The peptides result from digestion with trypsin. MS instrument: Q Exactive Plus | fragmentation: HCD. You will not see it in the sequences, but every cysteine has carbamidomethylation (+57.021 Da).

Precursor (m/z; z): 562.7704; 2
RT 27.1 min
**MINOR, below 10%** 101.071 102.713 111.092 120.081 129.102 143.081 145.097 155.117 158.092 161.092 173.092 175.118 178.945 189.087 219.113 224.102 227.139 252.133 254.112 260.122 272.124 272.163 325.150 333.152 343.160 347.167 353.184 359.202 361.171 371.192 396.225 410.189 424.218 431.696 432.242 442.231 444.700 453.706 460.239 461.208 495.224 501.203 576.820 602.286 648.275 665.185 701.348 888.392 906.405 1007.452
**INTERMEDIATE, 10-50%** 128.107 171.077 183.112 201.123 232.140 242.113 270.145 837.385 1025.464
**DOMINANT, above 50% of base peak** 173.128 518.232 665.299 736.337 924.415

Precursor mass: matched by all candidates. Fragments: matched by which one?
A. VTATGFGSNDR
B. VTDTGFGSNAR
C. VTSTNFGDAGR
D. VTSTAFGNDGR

D; VTSTAFGNDGR. Series b and y, matched ions: 5 for A, 4 for B, 7 for C and 13 for D.

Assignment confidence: firm
Peak annotations: {"Imm-F": 120.08, "int TA-CO": 145.10, "y1-NH3+": 158.09, "int TS-CO": 161.09, "int TS-H2O": 171.08, "int TA": 173.09, "a2+": 173.13, "y1+": 175.12, "b2-H2O+": 183.11, "int TS": 189.09, "b2+": 201.12, "int AF": 219.11, "y2+": 232.14, "int STA-H2O": 242.11, "int STA": 260.12, "b3-H2O+": 270.15, "y6++": 333.15, "y3+": 347.17, "int TSTA": 361.17, "b4-H2O+": 371.19, "y8-H2O++": 410.19, "a5+": 432.24, "b5-H2O+": 442.23, "y9-H2O++": 453.71, "b5+": 460.24, "y4+": 461.21, "y5-NH3+": 501.20, "y5+": 518.23, "y6-NH3+": 648.28, "y6+": 665.30, "y7+": 736.34, "y8+": 837.39, "y9-H2O+": 906.41, "y9+": 924.42, "y10-H2O+": 1007.45, "y10+": 1025.46}